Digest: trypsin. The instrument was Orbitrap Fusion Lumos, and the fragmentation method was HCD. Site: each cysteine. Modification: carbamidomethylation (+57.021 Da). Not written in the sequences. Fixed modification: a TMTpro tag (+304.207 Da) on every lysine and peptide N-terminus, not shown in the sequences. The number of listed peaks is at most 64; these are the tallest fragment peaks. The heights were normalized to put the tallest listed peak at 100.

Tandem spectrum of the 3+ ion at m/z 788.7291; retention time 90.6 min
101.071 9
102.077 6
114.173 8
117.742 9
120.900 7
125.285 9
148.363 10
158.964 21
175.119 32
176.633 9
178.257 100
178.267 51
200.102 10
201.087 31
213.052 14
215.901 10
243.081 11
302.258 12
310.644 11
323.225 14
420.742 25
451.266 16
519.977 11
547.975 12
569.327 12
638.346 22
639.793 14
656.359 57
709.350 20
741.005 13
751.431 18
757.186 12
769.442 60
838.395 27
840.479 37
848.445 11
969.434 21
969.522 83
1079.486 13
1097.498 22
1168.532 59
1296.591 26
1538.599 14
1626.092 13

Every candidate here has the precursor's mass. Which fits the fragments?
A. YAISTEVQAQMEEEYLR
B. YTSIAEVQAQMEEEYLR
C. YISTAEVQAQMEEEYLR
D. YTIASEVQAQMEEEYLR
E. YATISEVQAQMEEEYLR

B.

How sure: very strong
Interpreted peaks:
ion	m/z
y1	175.12
y3	451.27
y5	709.35
y6	838.40
y7	969.43
y8	1097.50
y9	1168.53
y10	1296.59
b2	569.33
b3	656.36
b4	769.44
b5	840.48
b6	969.52
y8-H2O	1079.49
y10-H2O^2+	639.79
b3-H2O	638.35
b4-H2O	751.43
int(QA)	200.10
int(AE)	201.09
immonium Q	101.07